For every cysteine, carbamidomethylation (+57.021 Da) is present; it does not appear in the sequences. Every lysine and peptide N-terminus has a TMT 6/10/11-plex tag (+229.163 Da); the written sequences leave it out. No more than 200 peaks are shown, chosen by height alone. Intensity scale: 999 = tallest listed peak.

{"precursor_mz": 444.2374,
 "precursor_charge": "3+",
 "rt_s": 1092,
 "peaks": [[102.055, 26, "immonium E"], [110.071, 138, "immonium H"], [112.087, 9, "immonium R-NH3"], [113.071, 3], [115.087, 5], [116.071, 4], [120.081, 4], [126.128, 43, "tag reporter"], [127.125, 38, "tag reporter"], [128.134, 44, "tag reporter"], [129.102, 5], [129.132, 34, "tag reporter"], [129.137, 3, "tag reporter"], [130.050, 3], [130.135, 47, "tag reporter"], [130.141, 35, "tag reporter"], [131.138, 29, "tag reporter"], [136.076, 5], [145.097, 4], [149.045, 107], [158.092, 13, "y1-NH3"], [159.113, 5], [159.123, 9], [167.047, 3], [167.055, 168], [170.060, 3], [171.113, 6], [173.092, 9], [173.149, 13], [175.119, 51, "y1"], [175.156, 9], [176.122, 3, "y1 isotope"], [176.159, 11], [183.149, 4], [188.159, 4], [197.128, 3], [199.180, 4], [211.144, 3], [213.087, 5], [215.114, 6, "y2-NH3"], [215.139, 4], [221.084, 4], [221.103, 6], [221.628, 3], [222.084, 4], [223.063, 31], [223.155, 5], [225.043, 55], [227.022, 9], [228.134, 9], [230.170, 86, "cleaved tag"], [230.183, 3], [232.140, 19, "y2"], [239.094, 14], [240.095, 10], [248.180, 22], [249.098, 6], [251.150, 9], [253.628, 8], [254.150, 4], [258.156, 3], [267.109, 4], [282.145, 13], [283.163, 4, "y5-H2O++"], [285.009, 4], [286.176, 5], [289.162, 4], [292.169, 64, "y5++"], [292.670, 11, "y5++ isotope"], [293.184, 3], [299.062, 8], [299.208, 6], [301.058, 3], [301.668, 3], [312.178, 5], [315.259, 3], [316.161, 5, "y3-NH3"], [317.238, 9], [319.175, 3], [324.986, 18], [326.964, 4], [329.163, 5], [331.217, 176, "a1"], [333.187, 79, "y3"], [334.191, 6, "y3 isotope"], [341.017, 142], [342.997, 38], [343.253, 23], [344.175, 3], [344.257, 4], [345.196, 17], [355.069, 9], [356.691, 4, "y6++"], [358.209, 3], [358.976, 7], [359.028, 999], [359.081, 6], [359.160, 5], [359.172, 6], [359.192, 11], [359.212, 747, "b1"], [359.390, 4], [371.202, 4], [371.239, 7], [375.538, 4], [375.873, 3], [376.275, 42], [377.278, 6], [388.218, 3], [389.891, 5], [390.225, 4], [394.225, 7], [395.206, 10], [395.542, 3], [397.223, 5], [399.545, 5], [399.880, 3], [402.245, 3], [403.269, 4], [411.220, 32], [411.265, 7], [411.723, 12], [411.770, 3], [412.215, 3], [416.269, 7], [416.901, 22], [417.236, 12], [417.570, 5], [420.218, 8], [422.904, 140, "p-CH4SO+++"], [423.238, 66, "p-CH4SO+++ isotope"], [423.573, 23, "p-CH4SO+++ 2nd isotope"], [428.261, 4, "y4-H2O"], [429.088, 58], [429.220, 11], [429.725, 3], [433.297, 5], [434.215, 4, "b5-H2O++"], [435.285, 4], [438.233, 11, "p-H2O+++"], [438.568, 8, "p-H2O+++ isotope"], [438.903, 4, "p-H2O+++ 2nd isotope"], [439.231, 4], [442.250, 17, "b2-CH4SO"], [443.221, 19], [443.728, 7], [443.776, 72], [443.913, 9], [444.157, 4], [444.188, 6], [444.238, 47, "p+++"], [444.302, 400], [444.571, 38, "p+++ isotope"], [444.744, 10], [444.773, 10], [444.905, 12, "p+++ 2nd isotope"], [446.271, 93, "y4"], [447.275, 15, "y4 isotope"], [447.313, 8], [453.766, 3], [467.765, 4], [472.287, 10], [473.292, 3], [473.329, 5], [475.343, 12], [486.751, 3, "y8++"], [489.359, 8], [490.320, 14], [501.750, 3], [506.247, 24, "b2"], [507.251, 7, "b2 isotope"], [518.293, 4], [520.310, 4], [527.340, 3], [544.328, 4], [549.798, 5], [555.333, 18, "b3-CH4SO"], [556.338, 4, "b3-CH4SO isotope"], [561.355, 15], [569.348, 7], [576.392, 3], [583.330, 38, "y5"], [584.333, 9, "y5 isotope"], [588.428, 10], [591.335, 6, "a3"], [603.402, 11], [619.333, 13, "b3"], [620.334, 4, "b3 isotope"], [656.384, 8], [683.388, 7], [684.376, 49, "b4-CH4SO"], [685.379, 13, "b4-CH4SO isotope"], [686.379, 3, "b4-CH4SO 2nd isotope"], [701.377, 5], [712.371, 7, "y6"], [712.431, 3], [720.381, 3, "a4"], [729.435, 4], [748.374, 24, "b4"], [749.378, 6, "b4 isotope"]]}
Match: EM(ox)LEHLTGR
Confidence: firm
Could also be: none
Formula: C53[13C]4H96N15[15N]O18S
Explained intensity: 45%

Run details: This sample is of Oceanidesulfovibrio marinus origin. Recorded for this sample: run type: fraction series; strain: CS1; material: cells. The digestion used trypsin. Fragmentation by HCD; spectra measured on Q Exactive Plus.